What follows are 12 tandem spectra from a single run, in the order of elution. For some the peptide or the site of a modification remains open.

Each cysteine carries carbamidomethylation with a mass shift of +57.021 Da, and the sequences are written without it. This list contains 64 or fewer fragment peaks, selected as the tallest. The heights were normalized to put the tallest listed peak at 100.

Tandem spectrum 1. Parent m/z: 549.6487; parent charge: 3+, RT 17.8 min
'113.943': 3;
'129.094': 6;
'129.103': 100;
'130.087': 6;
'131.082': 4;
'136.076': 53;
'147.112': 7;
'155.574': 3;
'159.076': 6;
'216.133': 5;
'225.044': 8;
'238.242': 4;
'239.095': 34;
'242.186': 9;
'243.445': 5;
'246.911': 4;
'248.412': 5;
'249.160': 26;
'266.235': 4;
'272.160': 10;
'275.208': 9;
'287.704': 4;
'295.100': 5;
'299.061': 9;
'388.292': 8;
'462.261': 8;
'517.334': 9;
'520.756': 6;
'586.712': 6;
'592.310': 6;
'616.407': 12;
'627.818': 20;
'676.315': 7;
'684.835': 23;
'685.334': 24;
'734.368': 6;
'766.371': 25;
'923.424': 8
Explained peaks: 129.103 y1-H2O, 616.407 y5, 272.160 b3, 517.334 y4, 275.208 y2, 388.292 y3, 147.112 y1, 130.087 y1-NH3, 159.076 b2, 131.082 a2
Suggested sequence: TGLIKGSGTSEVELKK
Posterior probability: 0.90
PTMs: none | Monoisotopic mass: 1645.9251 Da

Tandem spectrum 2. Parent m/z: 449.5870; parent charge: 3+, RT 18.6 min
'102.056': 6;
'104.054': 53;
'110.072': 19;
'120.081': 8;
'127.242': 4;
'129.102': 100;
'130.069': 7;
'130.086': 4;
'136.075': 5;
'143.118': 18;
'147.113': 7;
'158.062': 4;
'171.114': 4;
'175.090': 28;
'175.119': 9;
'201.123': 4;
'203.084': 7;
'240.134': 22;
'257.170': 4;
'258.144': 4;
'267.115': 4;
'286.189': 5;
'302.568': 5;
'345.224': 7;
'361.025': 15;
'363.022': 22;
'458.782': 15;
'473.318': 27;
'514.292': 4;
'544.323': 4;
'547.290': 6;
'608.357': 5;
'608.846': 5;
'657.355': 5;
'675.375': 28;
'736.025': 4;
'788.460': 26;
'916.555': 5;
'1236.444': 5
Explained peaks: 129.102 y1-H2O, 104.054 imm(M), 175.090 a2, 675.375 y6, 473.318 y4, 788.460 y7, 240.134 internal EK-H2O, 143.118 internal AV-CO, 458.782 y8^2, 203.084 b2, 147.113 y1, 102.056 imm(E), 608.357 y11^2, 286.189 y2-NH3, 916.555 y8, 201.123 internal LS, 514.292 y9-H2O^2, 171.114 internal AV, 130.086 y1-NH3, 258.144 internal EK
Suggested sequence: MAVEKLSDGIRK
Posterior probability: 0.99
PTMs: none | Monoisotopic mass: 1345.7388 Da

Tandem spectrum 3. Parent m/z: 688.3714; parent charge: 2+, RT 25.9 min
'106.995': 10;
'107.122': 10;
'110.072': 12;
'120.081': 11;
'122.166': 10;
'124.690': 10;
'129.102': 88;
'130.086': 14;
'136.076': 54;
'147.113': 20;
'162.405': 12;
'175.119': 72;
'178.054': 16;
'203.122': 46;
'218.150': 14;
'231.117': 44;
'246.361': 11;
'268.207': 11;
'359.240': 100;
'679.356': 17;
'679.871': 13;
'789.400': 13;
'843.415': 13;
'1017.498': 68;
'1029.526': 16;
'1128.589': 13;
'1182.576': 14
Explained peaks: 359.240 y3, 175.119 y1, 1017.498 b9, 203.122 a2, 231.117 b2, 1029.526 y9-NH3, 1128.589 y10-NH3, 789.400 b7
Suggested sequence: VMVSRSEIDLAR
Posterior probability: 0.80
Next best: another sequence or form [0.20]

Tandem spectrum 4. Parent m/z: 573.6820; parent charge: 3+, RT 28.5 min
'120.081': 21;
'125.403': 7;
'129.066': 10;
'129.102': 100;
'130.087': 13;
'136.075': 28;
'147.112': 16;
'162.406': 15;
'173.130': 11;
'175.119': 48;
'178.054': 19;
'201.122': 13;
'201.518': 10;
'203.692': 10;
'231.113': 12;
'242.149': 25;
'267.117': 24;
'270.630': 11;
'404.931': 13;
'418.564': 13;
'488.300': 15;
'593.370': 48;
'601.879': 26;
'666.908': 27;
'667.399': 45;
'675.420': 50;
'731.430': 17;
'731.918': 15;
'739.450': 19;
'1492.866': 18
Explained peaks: 675.420 y11^2, 593.370 y10-NH3^2, 175.119 y1, 666.908 y11-NH3^2, 601.879 y10^2, 242.149 b3, 120.081 imm(F), 739.450 y12^2, 129.066 b2
Suggested sequence: AGLQFPVGRVHRLLR
Posterior probability: 0.90
PTMs: none | Monoisotopic mass: 1718.0216 Da

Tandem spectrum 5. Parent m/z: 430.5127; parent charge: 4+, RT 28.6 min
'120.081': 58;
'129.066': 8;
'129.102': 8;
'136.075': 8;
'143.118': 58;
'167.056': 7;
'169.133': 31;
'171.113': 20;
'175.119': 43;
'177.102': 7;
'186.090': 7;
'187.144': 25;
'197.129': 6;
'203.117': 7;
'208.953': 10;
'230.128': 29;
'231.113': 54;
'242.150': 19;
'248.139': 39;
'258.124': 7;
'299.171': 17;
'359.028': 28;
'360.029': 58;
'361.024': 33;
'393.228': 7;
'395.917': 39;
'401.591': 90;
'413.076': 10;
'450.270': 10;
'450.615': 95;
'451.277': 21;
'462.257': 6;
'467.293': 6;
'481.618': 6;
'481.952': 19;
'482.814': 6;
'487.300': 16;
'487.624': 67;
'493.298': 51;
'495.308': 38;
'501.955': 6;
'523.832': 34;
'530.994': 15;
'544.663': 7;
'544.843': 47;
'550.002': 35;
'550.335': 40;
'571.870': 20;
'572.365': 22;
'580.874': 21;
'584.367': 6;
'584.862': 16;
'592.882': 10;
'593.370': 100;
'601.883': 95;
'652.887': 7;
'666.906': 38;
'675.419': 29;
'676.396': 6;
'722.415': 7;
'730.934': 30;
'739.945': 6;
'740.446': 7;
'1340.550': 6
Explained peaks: 593.370 y10-NH3^2, 450.615 y11^3, 601.883 y10^2, 401.591 y10^3, 143.118 internal GL-CO, 120.081 imm(F), 493.298 y12^3, 544.843 y9-NH3^2, 175.119 y1, 550.335 y14^3 isotope, 495.308 y8-NH3^2, 666.906 y11-NH3^2, 550.002 y14^3, 169.133 internal PV-CO, 730.934 y12-NH3^2, 675.419 y11^2, 171.113 internal GL, 242.150 b3, 299.171 internal GLQ, 530.994 y13^3, 129.066 b2, 197.129 internal PV
Suggested sequence: AGLQFPVGRVHRLLR
Posterior probability: 0.80
Next best: another sequence or form [0.20]

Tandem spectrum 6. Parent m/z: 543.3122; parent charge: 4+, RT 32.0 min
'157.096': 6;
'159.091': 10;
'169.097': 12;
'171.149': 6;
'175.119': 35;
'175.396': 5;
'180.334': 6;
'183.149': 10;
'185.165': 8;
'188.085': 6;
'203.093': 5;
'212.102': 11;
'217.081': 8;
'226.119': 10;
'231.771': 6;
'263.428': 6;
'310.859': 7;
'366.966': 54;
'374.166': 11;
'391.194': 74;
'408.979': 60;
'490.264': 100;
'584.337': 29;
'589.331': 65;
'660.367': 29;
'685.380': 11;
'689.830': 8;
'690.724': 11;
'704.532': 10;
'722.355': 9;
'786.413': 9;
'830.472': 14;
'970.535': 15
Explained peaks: 490.264 y4, 391.194 y3, 589.331 y5, 175.119 y1, 660.367 y6, 584.337 b5, 169.097 internal PA, 374.166 y3-NH3, 212.102 internal PN, 217.081 internal SE
Suggested sequence: LNKEVPNYKLITPAVVSER
Posterior probability: 0.90
PTMs: none | Monoisotopic mass: 2169.2158 Da

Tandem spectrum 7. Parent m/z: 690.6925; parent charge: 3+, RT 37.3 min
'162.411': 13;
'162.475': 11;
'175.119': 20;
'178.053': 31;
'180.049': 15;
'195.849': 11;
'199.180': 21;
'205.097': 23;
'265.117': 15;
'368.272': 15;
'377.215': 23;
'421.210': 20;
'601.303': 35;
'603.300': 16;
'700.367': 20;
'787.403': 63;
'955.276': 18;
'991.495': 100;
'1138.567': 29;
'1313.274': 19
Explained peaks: 991.495 y9, 787.403 y7, 601.303 y5, 1138.567 y10, 377.215 y3, 205.097 internal FG, 199.180 a2, 421.210 internal KEY, 700.367 y6, 175.119 y1
Suggested sequence: LLKEYEGVFGFSVSHTTR
Posterior probability: 0.90
PTMs: none | Monoisotopic mass: 2069.0582 Da

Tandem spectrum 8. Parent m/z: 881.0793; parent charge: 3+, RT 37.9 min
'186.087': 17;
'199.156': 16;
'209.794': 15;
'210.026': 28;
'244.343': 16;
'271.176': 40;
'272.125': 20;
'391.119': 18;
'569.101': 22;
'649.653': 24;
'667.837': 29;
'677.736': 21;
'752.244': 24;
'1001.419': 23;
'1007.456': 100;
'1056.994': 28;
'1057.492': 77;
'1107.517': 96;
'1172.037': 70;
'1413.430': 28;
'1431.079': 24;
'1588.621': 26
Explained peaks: 1007.456 y18^2, 1107.517 y20^2, 1172.037 y21^2, 667.837 y12^2, 1056.994 y19^2, 186.087 b3
Suggested sequence: AGGIETVANEYSDRSTPACVSFGPR
Posterior probability: 0.90
PTMs: only the fixed ones | Monoisotopic mass: 2640.2238 Da | Source protein: Heat shock 70 kDa protein 4 (LOC106603853, A0A1S3RMM7)

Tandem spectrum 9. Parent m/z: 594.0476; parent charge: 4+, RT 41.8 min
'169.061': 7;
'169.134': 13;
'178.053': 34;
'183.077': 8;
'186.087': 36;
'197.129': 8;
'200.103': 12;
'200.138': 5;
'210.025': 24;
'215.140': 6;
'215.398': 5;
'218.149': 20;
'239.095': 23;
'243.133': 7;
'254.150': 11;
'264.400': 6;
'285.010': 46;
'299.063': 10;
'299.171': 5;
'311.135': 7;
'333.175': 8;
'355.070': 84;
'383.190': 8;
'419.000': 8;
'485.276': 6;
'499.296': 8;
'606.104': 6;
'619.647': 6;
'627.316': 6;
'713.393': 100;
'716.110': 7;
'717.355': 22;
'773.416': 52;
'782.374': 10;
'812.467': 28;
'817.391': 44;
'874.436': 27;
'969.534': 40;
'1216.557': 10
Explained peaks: 817.391 y15^2, 186.087 b2, 874.436 y8-NH3, 717.355 y13^2, 218.149 y2, 333.175 y3, 169.061 b2-NH3, 627.316 b6, 299.171 b3, 200.138 y2-H2O
Suggested sequence: ANLEAQIAEAEERGEMAVKDAK
Posterior probability: 0.90
PTMs: none | Monoisotopic mass: 2372.1642 Da | Source protein: Keratin, type II cytoskeletal 8 (LOC106565226, A0A1S3L9R8)

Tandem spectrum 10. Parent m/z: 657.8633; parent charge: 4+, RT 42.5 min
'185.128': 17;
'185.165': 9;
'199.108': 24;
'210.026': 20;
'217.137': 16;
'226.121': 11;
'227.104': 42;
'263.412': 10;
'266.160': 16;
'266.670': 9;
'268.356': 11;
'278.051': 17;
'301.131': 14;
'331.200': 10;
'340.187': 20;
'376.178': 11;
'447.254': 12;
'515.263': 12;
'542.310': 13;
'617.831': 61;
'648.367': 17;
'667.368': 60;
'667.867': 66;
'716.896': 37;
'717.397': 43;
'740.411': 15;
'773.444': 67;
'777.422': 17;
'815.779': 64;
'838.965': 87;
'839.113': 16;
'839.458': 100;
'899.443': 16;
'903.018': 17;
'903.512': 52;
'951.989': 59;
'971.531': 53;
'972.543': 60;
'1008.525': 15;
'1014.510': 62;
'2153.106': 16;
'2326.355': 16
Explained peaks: 838.965 y15^2, 773.444 y14^2, 667.867 y12^2 isotope, 617.831 y11^2, 667.368 y12^2, 971.531 y17^2, 717.397 b13-H2O^2, 716.896 y13^2, 340.187 internal PEL, 903.018 y16^2, 185.128 b2, 648.367 b11^2, 839.113 y22^3, 542.310 internal LYHK
Suggested sequence: IAPELYHKMLVVGGIDRVYEIGR
Posterior probability: 0.90
PTMs: none | Monoisotopic mass: 2627.4258 Da

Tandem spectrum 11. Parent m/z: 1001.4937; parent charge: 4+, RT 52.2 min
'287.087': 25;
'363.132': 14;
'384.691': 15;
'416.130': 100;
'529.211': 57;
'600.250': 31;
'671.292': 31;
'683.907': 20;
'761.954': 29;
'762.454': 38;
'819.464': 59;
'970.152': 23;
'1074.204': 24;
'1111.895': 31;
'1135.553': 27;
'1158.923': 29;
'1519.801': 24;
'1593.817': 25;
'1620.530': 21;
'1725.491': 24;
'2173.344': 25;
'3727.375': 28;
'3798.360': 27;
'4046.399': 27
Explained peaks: 416.130 b3, 819.464 y15^2, 529.211 b4, 762.454 y14^2 isotope, 671.292 b6, 600.250 b5, 761.954 y14^2, 1158.923 y34^3, 287.087 b2
Suggested sequence: [Acetyl]-EDEIAALVVDNGSGM[Oxidation]CKAGFAGDDAPRAVFPSIVGRPR
Posterior probability: 0.60
Next best: another sequence or form [0.40]

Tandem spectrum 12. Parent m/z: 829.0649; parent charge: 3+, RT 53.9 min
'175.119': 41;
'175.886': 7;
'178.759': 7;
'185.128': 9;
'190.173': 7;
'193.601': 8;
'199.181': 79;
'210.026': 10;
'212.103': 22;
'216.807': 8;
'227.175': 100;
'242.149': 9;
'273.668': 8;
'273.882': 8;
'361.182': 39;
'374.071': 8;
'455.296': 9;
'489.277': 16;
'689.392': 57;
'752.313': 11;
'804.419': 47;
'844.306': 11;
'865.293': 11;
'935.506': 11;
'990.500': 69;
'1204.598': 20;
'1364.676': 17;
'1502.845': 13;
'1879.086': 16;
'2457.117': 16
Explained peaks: 227.175 b2, 199.181 a2, 990.500 y8, 689.392 y6, 804.419 y7, 175.119 y1, 361.182 y3, 489.277 y4, 242.149 internal LAG, 185.128 internal LA
Suggested sequence: LLLAGYDDFNCNVWDSLKADR
Posterior probability: 0.90
PTMs: only the fixed ones | Monoisotopic mass: 2484.1744 Da

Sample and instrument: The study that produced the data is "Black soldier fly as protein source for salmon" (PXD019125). The biological material was derived from Salmo salar. Skin mucus soluble protein (20 µg in PBS, pH 8 with ammonium bicarbonate) digested with trypsin overnight; nanoLC (Ultimate 3000) coupled to Q Exactive LC-MS/MS; MaxQuant label-free (MaxLFQ) quantification against salmon proteome. Recorded for this sample: material: skin mucus; time: 7 weeks of feeding. enzyme=trypsin. Instrument used: Q Exactive. Fragmentation used: HCD.